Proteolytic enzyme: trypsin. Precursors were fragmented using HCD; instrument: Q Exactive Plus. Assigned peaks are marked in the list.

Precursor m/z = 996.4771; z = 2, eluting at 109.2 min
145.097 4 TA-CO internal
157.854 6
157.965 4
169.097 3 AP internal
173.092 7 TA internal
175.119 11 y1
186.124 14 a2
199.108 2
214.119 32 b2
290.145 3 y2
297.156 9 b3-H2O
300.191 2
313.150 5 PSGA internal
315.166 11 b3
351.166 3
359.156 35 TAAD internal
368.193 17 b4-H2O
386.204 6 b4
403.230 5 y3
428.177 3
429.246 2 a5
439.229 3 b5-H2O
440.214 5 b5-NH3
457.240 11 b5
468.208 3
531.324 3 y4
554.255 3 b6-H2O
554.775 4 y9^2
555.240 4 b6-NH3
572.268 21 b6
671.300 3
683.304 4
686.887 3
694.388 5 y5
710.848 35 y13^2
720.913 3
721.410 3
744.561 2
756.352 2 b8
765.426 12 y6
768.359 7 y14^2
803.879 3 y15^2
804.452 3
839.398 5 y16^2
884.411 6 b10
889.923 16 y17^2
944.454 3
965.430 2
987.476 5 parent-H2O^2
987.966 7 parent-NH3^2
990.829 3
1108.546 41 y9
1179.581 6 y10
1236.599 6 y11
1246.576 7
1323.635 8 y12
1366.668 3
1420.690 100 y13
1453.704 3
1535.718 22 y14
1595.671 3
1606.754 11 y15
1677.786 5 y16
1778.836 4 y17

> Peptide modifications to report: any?
No.

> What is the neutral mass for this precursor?
By the relation M = (m/z − 1.00728) × 2, M is 1990.940 Da.

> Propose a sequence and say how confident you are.
NVTAADPSGAPMDAYKLDR - firm

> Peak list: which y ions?
y1, y2, y3, y4, y5, y6, y9, y10, y11, y12, y13, y14, y15, y16 and y17.